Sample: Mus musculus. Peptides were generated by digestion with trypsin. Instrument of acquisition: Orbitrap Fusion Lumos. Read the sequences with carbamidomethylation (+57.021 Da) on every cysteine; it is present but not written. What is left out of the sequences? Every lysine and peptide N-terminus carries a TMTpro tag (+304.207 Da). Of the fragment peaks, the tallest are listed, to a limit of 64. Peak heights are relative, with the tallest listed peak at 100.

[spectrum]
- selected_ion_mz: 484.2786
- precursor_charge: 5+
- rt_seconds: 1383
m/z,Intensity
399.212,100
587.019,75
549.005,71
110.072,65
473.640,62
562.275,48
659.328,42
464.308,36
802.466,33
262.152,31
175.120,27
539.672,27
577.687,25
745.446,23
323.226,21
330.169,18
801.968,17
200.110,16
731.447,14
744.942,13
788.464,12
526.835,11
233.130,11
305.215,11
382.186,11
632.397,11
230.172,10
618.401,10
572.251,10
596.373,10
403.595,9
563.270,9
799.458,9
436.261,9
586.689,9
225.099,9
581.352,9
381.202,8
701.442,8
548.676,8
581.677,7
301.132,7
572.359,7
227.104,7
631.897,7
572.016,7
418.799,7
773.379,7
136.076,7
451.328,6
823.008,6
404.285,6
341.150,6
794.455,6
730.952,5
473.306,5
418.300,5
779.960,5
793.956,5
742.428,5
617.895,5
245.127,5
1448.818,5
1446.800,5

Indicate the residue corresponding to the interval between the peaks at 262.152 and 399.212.
The spacing of 137.060 matches histidine (H), whose residue mass is 137.059.

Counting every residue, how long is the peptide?
Peptide length = 15 residues.

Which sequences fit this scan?
VKTDRPLPENPYHSR
Probability correct: 0.99

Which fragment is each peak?
ion	m/z
imm(H)	110.072
imm(Y)	136.076
y1	175.120
y3 2+	200.110
internal-HS	225.099
internal-PE	227.104
y2-NH3	245.127
y2	262.152
internal-YH	301.132
cleaved tag	305.215
y5 2+	330.169
internal-PEN	341.150
y3-H2O	381.202
y3-NH3	382.186
y3	399.212
b5 3+	403.595
b1	404.285
b2 2+	418.799
b7 3+	473.640
b4 2+	526.835
b9 3+	549.005
y4	562.275
b10 3+	587.019
b5-NH3 2+	596.373
y5	659.328
b7-NH3 2+	701.442
y6	773.379
b9 2+	823.008

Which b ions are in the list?
b1, b2, b4, b5, b7, b9 and b10.

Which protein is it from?
NADH dehydrogenase [ubiquinone] 1 alpha subcomplex subunit 8 (Ndufa8, Q9DCJ5), residues 131 to 145.